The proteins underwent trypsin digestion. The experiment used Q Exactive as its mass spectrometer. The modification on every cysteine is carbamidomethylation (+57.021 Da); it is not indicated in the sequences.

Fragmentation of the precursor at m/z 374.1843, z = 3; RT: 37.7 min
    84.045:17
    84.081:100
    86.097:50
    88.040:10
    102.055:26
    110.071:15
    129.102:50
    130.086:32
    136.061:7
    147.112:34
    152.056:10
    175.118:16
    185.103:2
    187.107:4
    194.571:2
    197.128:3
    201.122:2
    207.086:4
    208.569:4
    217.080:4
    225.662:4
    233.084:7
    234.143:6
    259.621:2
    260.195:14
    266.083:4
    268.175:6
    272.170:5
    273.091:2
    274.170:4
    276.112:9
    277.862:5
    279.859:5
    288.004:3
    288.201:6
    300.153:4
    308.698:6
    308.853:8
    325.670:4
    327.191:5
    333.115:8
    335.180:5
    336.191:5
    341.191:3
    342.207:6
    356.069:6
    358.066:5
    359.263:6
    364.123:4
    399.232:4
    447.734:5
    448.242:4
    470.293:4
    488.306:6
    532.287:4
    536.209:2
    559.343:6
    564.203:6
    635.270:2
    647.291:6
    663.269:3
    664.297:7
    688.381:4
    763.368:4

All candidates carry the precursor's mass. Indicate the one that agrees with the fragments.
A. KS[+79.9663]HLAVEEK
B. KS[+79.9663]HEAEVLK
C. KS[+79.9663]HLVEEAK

Option B, KS[+79.9663]HEAEVLK. How many b and y ions match? 3 for A, 7 for B and 3 for C.

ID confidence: 0.99
Interpreted peaks: imm(E-H2O) = 84.045, imm(K-NH3) = 84.081, imm(L/I) = 86.097, imm(E) = 102.055, imm(H) = 110.071, y1-H2O = 129.102, y1-NH3 = 130.086, y1 = 147.112, b3-NH3++ = 208.569, b3++ = 217.080, y2 = 260.195, b4-NH3++ = 273.091, int(AEV) = 300.153, b3-H3PO4 = 335.180, y3 = 359.263, y8-H3PO4++ = 447.734, y4-H2O = 470.293, y4 = 488.306, y5 = 559.343, b6-H3PO4 = 664.297, y6 = 688.381, b7-H3PO4 = 763.368